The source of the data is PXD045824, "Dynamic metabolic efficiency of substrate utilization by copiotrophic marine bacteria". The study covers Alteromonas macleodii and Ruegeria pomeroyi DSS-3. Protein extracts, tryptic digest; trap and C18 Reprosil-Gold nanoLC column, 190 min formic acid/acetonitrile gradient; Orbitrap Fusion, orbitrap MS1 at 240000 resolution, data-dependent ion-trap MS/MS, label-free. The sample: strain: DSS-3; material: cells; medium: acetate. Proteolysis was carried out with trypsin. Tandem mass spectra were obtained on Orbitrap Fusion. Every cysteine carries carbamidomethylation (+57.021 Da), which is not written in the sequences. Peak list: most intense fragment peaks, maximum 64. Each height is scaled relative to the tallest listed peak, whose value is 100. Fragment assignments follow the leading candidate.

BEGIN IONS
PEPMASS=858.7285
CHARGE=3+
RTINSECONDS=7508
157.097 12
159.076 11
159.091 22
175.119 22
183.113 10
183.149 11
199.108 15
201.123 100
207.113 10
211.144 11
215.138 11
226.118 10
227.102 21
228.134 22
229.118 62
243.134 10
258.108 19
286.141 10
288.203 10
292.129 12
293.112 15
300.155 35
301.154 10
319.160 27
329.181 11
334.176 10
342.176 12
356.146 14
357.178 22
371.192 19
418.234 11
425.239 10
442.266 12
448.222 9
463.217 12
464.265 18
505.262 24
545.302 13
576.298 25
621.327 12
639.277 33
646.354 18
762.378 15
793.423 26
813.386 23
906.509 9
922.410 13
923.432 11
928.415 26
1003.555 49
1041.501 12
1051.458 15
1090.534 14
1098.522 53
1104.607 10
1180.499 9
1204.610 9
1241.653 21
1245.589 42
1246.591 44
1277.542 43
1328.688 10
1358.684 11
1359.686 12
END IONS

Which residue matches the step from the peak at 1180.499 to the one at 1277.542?
The spacing of 97.043 matches proline (P), whose residue mass is 97.053.

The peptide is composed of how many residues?
Residues: 23.

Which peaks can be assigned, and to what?
y3 +GDK 319.160
y4 +V 418.234
y5 +S 505.262
y6 +A 576.298
y7 +W 762.378
y8 +C 922.410
y9 +E 1051.458
y10 +E 1180.499
y11 +P 1277.542
y11++ 639.277
b2 +DI 229.118
b3 +A 300.155
b4 +Y 463.217
y3-H2O 301.154
a2 201.123
int(AYG) 292.129
int(YGL) 334.176
int(PEE) 356.146
int(TGTP) 357.178
imm. W 159.091

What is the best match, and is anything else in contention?
DIAYGLYEITGTPEECWASVGDK
Reliability: near certain
Probably mixed in: INNLEDQLGDVEETPLFTGAELR (3+), giving y1 175.119, b2 228.134, y2 288.203, b3 342.176, y5 545.302, y6 646.354, y7 793.423, y8 906.509, y9 1003.555, y10 1104.607